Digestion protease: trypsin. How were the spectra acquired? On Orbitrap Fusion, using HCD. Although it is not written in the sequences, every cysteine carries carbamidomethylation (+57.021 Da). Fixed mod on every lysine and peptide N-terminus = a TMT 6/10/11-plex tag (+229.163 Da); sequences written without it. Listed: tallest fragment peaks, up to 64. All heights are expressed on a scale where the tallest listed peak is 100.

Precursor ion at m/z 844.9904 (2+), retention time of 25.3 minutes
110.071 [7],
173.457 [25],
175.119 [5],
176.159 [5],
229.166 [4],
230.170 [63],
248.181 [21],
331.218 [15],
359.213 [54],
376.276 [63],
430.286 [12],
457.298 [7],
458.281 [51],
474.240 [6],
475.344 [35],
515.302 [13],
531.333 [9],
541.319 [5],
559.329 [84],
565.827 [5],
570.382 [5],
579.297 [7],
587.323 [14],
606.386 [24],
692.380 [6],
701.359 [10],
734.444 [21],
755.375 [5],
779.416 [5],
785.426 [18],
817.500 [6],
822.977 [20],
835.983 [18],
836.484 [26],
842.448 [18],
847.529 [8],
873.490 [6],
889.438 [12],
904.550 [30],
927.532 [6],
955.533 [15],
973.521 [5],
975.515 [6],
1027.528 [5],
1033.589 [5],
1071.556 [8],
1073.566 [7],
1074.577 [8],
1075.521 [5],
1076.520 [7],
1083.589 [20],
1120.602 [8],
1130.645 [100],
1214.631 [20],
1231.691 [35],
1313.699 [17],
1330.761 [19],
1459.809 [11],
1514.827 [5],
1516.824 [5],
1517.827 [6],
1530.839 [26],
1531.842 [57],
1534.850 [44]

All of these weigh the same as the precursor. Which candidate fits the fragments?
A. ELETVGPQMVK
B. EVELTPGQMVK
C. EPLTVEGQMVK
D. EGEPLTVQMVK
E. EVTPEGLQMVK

Selected: E, EVTPEGLQMVK. The b and y ion matches total 10 for A, 13 for B, 11 for C, 10 for D and 20 for E.

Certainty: 0.99
Peak annotations: 1130.645 -> y8, 559.329 -> b3, 376.276 -> y1, 230.170 -> whole tag, 359.213 -> b1, 458.281 -> b2, 1231.691 -> y9, 475.344 -> y2, 904.550 -> y6, 836.484 -> precursor-H2O^2 M+1, 606.386 -> y3, 734.444 -> y4, 1214.631 -> b9, 1083.589 -> b8, 1330.761 -> y10, 785.426 -> b5, 835.983 -> precursor-H2O^2, 842.448 -> b6, 1313.699 -> b10, 955.533 -> b7, 331.218 -> a1, 430.286 -> a2, 531.333 -> a3, 847.529 -> y5, 927.532 -> a7, 1033.589 -> y7, 541.319 -> b3-H2O, 565.827 -> y8^2